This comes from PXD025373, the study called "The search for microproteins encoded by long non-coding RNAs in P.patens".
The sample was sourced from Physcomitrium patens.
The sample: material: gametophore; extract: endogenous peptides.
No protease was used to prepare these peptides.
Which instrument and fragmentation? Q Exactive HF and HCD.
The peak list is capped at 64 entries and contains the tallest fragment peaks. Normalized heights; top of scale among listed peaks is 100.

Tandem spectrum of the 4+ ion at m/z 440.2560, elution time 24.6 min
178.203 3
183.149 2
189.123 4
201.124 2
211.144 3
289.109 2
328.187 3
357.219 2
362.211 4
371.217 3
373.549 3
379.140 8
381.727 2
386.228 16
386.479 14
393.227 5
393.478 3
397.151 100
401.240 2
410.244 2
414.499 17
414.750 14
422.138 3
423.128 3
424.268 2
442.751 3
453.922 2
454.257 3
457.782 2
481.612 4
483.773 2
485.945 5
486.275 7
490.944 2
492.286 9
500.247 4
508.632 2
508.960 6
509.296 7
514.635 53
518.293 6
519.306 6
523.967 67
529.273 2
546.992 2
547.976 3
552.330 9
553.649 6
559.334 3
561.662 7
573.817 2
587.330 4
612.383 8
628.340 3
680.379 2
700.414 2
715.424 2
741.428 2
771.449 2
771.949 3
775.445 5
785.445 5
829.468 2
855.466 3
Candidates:
#1 VERDKLNKYGRPLLG: very high
Theoretical neutral mass: 1756.9948 Da
Mass error: +0.1 ppm
Backbone bonds with an ion: 11 of 14
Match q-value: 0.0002
Species: Physcomitrium patens
Neutral mass: 1756.995 Da
Assignments:
m/z 189.123: y2
m/z 201.124: a2
m/z 362.211: b6-H2O^2
m/z 371.217: b6^2
m/z 424.268: int GRPL
m/z 453.922: b11^3
m/z 454.257: b11^3 isotope
m/z 483.773: b8-NH3^2
m/z 486.275: b12^3
m/z 492.286: b8^2
m/z 500.247: b4
m/z 509.296: y9^2
m/z 523.967: b13^3
m/z 529.273: int ERDK
m/z 553.649: y14^3
m/z 561.662: b14^3
m/z 573.817: b9^2
m/z 612.383: y6
m/z 628.340: b5
m/z 680.379: b11^2
m/z 741.428: b6
m/z 775.445: y7
m/z 785.445: b13^2
m/z 855.466: b7